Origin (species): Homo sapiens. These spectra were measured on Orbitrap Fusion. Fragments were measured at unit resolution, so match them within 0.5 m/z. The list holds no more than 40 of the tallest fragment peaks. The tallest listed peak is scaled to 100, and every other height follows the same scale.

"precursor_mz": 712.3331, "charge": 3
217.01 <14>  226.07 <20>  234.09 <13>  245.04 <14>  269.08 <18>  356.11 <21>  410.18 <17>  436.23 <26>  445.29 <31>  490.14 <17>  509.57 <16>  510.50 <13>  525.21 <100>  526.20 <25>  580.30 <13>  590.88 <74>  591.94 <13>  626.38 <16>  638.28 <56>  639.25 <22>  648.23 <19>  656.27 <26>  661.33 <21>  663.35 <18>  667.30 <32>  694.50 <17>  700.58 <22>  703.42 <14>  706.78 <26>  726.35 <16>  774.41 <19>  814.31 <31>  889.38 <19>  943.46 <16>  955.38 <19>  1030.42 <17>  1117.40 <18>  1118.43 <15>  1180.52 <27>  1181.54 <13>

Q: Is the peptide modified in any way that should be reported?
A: Yes. Modification(s): a heavy SILAC label on R1, a heavy SILAC label on K6 and a heavy SILAC label on K18.

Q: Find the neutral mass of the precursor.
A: First m/z − 1.00728, then × 3: 2133.977 Da.

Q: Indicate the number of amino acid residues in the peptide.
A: 18 amino acid residues.

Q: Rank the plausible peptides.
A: R[Label:13C(6)15N(4)]QDDIK[Label:13C(6)15N(2)]DESSEFSSHSNK[Label:13C(6)15N(2)] (99%)

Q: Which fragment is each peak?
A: y2+ 269.08, y3+ 356.11, b3+ 410.18, b7++ 445.29, b4+ 525.21, b4+ isotope 526.20, y5+ 580.30, b5+ 638.28, b5+ isotope 639.25, b11++ 661.33, y6+ 667.30, b6+ 774.41, y7+ 814.31, b7+ 889.38, y8+ 943.46, y9+ 1030.42, y10+ 1117.40, y10+ isotope 1118.43

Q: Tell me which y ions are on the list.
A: y2, y3, y5, y6, y7, y8, y9 and y10.

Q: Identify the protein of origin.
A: PAX3- and PAX7-binding protein 1 (PAXBP1, Q9Y5B6), residues 487 to 504.

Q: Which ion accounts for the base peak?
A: For m/z 525.21, the assignment is b4+: the first 4 residues (RQDD), charge 1+.